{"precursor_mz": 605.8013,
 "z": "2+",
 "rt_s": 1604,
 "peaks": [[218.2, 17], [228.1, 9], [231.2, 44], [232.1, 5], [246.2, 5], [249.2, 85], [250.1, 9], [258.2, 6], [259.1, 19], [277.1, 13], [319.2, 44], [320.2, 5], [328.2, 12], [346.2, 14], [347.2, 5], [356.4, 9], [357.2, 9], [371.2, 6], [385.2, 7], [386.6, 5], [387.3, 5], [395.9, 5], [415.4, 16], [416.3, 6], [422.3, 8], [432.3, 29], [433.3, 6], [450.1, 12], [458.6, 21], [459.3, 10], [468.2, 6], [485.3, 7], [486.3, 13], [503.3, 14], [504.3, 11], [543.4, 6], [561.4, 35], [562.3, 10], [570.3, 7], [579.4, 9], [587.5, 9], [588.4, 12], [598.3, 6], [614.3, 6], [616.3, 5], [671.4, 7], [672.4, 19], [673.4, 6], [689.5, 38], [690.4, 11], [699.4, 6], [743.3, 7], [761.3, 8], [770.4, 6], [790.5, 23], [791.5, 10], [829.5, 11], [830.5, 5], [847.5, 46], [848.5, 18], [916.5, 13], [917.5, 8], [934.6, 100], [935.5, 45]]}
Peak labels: {"218.2": "y2", "319.2": "y3", "432.3": "y4", "561.4": "y5", "689.5": "y6", "790.5": "y7", "395.9": "y7^2", "847.5": "y8", "934.6": "y9", "277.1": "b2", "543.4": "y5-18", "671.4": "y6-18", "672.4": "y6-17", "829.5": "y8-18", "916.5": "y9-18", "259.1": "b2-18", "346.2": "b3-18", "761.3": "b7-18", "249.2": "a2", "415.4": "y4-17 or y8-18^2", "433.3": "y4+i", "562.3": "y5+i", "673.4": "y6-17+i", "690.4": "y6+i", "791.5": "y7+i", "848.5": "y8+i", "935.5": "y9+i"}
Peptide call: EFSGTQEITAK
Certainty: 99%
PTMs: none
Calculated monoisotopic mass: 1209.5877 Da
Error: +0.3 ppm
Share of listed intensity explained: 66%
Bond coverage: 8 of 10
Measured neutral mass: 1209.588 Da
Order not fixed by the main ion series: E1-F2, A10-K11

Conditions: Sample conditions: organism: enrichment culture (Acetobacterium wieringae and Comamonas sp.); material: cells; medium: H2/bicarbonate minimal medium; treatment: no isoprene; time: 10 days. Digested with trypsin. The instrument was Orbitrap Fusion Lumos, and the fragmentation method was HCD. Fragment tolerance: 0.5 m/z.